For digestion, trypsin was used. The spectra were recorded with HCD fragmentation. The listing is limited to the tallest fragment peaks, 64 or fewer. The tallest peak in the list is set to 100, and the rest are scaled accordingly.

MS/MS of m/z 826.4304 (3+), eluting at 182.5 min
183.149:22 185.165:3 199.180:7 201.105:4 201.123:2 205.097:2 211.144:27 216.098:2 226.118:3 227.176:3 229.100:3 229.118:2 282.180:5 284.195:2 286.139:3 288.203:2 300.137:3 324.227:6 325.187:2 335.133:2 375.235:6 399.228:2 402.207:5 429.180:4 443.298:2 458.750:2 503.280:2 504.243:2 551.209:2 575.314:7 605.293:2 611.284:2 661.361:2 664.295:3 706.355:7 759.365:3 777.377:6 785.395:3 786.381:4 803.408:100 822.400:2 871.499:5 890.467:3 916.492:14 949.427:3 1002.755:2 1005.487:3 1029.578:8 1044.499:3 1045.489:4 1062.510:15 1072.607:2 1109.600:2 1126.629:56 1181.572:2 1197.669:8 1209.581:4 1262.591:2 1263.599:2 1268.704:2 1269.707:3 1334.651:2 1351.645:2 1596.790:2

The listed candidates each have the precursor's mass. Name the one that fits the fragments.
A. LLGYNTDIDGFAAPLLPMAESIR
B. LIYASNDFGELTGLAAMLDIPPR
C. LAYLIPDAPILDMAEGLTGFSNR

Best fit: A
Matched b and y ions per candidate: 20 for A, 2 for B and 0 for C.

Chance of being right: 0.99
Peak identities:
* 803.408 = y(7)
* 1126.629 = y(10)
* 211.144 = PL internal
* 183.149 = PL-CO internal
* 1062.510 = b(10)
* 916.492 = y(8)
* 1029.578 = y(9)
* 1197.669 = y(11)
* 706.355 = y(6)
* 199.180 = a(2)
* 575.314 = y(5)
* 324.227 = PLL internal
* 375.235 = y(3)
* 777.377 = b(7)
* 282.180 = APL internal
* 402.207 = y(7)^2+
* 1209.581 = b(11)
* 786.381 = y(7)-NH3
* 429.180 = PMAE internal
* 201.105 = PM-CO internal
* 1045.489 = b(10)-NH3
* 286.139 = IDG internal
* 785.395 = y(7)-H2O
* 759.365 = b(7)-H2O
* 229.100 = PM internal
* 300.137 = PMA internal
* 1005.487 = b(9)
* 227.176 = b(2)
* 1269.707 = y(12) isotope
* 890.467 = b(8)
* 1044.499 = b(10)-H2O
* 201.123 = SI internal
* 1268.704 = y(12)
* 458.750 = y(8)^2+
* 216.098 = NT internal
* 205.097 = GF internal
* 284.195 = b(3)
* 288.203 = y(2)
* 1263.599 = b(12)-NH3
* 1109.600 = y(10)-NH3
* 229.118 = DI internal
* 1351.645 = b(13)
* 335.133 = GYN internal